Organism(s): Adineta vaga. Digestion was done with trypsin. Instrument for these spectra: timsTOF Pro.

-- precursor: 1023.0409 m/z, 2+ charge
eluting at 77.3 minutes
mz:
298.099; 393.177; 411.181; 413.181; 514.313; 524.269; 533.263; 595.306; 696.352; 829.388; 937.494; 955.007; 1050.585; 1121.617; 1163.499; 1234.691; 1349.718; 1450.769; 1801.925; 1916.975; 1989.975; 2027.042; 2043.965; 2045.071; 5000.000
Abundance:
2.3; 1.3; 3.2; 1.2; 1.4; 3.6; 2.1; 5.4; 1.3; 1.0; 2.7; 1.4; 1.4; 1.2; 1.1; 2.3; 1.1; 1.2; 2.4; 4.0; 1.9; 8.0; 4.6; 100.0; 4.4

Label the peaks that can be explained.
m/z 514.313: y4
m/z 937.494: y7
m/z 1050.585: y8
m/z 1121.617: y9
m/z 1234.691: y10
m/z 1349.718: y11
m/z 1450.769: y12
m/z 298.099: b2
m/z 411.181: b3
m/z 524.269: b4
m/z 595.306: b5
m/z 696.352: b6
m/z 1801.925: b15
m/z 393.177: b3-H2O
m/z 2045.071: precursor

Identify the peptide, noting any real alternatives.
HC[Carbamidomethyl]ILATDLALFFENRPK - 99%

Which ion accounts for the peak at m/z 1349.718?
The peak at m/z 1349.718 is the ion y11, which here means the last 11 residues (DLALFFENRPK), charge 1+.

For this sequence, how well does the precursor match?
With a calculated m/z of 1023.0355, the error comes to +5.3 ppm.

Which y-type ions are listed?
y4, y7, y8, y9, y10, y11 and y12.